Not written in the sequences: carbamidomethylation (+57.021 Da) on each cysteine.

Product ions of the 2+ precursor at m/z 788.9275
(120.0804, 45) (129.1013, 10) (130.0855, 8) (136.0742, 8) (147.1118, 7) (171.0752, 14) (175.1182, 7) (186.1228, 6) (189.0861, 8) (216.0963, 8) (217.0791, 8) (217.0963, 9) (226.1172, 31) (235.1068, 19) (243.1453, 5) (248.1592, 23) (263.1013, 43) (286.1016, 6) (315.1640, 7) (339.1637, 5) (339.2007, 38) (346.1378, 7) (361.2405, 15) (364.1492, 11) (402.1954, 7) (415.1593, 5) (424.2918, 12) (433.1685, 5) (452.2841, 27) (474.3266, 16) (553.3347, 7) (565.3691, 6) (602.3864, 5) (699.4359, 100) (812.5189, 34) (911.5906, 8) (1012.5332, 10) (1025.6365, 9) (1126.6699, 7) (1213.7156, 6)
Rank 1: FDTSTNVLPQLLTK - confident, 99%
Mods: none
Explained intensity: 87%
Order not fixed by the main ion series: F1-D2
Marked peaks: 147.1118 [y1] | 248.1592 [y2] | 361.2405 [y3] | 474.3266 [y4] | 602.3864 [y5] | 699.4359 [y6] | 812.5189 [y7] | 911.5906 [y8] | 1025.6365 [y9] | 1126.6699 [y10] | 1213.7156 [y11] | 263.1013 [b2] | 364.1492 [b3] | 129.1013 [y1-H2O] | 130.0855 [y1-NH3] | 346.1378 [b3-H2O] | 433.1685 [b4-H2O] | 235.1068 [a2] | 171.0752 [int TS-H2O] | 189.0861 [int TS] | 216.0963 [int TN] | 217.0791 [int DT] | 226.1172 [int PQ] | 315.1640 [int TNV] | 339.2007 [int LPQ] | 402.1954 [int STNV] | 452.2841 [int LPQL] | 553.3347 [int PQLLT] | 120.0804 [imm(F)]

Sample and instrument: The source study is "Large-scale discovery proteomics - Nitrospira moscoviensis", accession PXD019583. Sample: Nitrospira moscoviensis. Experimental condition: run type: fraction series; strain: M-1; genome: NZ_CP011801.1; material: cells; medium: NOB mineral salts medium with nitrite; setting: membrane bioreactor, steady state; extract: soluble protein fraction, high pH reversed-phase fractionated; fraction: high pH fraction 7. Enzymatic digestion was performed using trypsin. The experiment used Q Exactive as its mass spectrometer.